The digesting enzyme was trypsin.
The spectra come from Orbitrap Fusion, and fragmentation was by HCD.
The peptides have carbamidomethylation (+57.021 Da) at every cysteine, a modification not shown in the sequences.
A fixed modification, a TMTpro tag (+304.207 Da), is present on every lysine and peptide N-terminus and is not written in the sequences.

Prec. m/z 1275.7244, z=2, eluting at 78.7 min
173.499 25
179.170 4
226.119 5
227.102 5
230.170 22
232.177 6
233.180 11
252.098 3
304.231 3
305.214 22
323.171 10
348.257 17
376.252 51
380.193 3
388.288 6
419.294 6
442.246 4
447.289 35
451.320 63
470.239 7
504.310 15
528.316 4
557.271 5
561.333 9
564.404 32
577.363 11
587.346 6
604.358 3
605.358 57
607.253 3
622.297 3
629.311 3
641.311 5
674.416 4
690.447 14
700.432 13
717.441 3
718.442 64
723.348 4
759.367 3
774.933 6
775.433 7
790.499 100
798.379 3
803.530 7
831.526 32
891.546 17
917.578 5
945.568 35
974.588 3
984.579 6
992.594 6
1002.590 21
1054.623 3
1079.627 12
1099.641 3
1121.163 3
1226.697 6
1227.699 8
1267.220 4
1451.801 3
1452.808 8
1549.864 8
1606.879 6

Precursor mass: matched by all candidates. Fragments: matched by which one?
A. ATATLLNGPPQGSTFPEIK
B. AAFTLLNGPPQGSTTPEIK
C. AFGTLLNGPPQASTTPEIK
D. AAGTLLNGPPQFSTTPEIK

D, sequence AAGTLLNGPPQFSTTPEIK.

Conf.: very strong, 99%
Annotated peaks: 451.320 = y1, 564.404 = y2, 790.499 = y4, 891.546 = y5, 992.594 = y6, 1079.627 = y7, 1226.697 = y8, 1451.801 = y10, 774.933 = y11++, 376.252 = b1, 447.289 = b2, 504.310 = b3, 605.358 = b4, 718.442 = b5, 831.526 = b6, 945.568 = b7, 1002.590 = b8, 1099.641 = b9, 974.588 = y6-H2O, 587.346 = b4-H2O, 700.432 = b5-H2O, 984.579 = b8-H2O, 348.257 = a1, 419.294 = a2, 577.363 = a4, 690.447 = a5, 803.530 = a6, 917.578 = a7, 1267.220 = parent-NH3++, 226.119 = int PQ, 227.102 = int PE, 323.171 = int PPQ, 380.193 = int GPPQ, 470.239 = int PPQF, 557.271 = int PPQFS, 305.214 = whole tag, 775.433 = y11++ M+1, 1227.699 = y8 M+1